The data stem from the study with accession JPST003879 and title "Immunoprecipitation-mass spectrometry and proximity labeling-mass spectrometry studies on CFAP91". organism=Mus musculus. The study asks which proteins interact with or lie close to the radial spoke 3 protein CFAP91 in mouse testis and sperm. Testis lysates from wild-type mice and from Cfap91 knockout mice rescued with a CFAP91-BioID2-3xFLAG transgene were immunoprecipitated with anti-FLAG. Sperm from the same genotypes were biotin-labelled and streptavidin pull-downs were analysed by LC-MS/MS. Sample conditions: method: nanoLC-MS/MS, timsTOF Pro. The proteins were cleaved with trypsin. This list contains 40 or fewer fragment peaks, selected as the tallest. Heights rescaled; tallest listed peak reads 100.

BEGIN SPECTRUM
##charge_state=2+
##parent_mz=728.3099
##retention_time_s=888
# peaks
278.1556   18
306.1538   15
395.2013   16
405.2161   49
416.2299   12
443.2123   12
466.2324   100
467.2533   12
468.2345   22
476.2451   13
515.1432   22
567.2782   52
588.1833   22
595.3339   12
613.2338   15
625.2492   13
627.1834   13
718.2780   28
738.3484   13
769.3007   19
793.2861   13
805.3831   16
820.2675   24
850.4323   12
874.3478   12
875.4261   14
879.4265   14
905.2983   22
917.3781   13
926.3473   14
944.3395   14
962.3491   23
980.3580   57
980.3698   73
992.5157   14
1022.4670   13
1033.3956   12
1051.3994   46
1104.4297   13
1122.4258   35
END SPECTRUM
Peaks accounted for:
395.2013 → y(3)
405.2161 → b(4)
466.2324 → y(4)
476.2451 → b(5)
515.1432 → internal FDC[Trioxidation]T
567.2782 → y(5)
718.2780 → y(6)
738.3484 → b(7)
769.3007 → y(7)-CH4SO
962.3491 → y(8)-H2O
980.3698 → y(8)
1033.3956 → y(9)-H2O
1051.3994 → y(9)
1104.4297 → y(10)-H2O
1122.4258 → y(10)
Suggested sequence: GLYAAFDC[Trioxidation]TATM[Oxidation]K
Confidence in the match: probable
Lower-ranked matches: none in contention
Mods: trioxidation on C8 and oxidation on M12; Chemical formula: C61H94N14O23S2; Calculated mass: 1454.6058 Da; Precursor mass error: -0.4 ppm; Bonds covered: 7 of 12; Measured neutral mass: 1454.605 Da; Stretches of unproven order: G1-Y3, F6-D7, T11-K13